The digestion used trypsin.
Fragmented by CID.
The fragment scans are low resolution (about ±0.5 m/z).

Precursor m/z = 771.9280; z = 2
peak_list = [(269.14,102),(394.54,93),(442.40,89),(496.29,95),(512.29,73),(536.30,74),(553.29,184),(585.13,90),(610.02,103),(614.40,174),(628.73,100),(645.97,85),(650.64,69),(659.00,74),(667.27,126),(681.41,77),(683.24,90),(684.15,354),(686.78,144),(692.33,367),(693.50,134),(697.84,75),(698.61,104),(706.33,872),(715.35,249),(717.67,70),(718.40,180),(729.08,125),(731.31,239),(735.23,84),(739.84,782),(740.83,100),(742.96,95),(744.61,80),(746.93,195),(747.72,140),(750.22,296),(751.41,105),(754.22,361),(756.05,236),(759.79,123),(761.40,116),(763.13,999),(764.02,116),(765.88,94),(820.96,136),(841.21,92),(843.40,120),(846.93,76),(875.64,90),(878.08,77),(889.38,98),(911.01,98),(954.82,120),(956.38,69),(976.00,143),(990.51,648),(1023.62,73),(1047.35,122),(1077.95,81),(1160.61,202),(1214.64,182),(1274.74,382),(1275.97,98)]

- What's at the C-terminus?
  L/I, leucine or isoleucine.

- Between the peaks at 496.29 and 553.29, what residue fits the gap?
  The observed gap, 57.00, agrees with the residue mass of glycine (G), 57.02.

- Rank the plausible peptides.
  [+229.1629]-VITAFNDGLNHL
Probability correct: 0.99

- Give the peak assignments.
  y2: 269.14
b2: 442.40
y4: 496.29
y5-NH3: 536.30
y5: 553.29
b4: 614.40
b11++: 706.33
b5: 761.40
precursor-H2O++: 763.13
b6: 875.64
b7: 990.51
b9: 1160.61
y11: 1214.64
b10: 1274.74

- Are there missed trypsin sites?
  There are none.

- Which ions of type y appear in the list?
  y2, y4, y5 and y11.

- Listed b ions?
  b2, b4, b5, b6, b7, b9, b10 and b11.